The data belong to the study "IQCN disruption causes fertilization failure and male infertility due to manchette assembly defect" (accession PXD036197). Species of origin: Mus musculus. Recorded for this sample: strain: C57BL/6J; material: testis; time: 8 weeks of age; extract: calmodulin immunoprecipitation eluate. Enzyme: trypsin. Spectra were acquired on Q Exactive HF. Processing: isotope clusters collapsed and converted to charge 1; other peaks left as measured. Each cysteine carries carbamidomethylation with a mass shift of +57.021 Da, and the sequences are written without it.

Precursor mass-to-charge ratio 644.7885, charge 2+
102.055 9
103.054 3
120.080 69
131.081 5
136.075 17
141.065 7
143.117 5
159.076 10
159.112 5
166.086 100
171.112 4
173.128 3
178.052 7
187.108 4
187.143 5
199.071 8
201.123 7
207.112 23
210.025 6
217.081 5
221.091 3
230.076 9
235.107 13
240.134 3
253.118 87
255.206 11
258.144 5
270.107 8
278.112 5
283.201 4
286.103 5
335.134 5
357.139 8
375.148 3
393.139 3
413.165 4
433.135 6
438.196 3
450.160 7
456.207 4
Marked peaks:
102.06,imm. E
120.08,imm. F
131.08,a2
136.08,imm. Y
141.07,b2-H2O
143.12,int GI-CO
159.08,b2
159.11,int SV-CO
166.09,y1
171.11,int GI
173.13,int IS-CO
187.11,int SV
199.07,int SE-H2O
201.12,int IS
217.08,int SE
221.09,int YG
230.08,int DN
235.11,y2-H2O
240.13,int GIS-H2O
253.12,y2
258.14,int GIS
270.11,b3-H2O
278.11,int NY
335.13,int NYG
357.14,b4-H2O
375.15,b4
393.14,int DNY
450.16,int DNYG
456.21,b5-H2O
Assignment: ASESVDNYGISF
Confidence in the match: moderate, 70%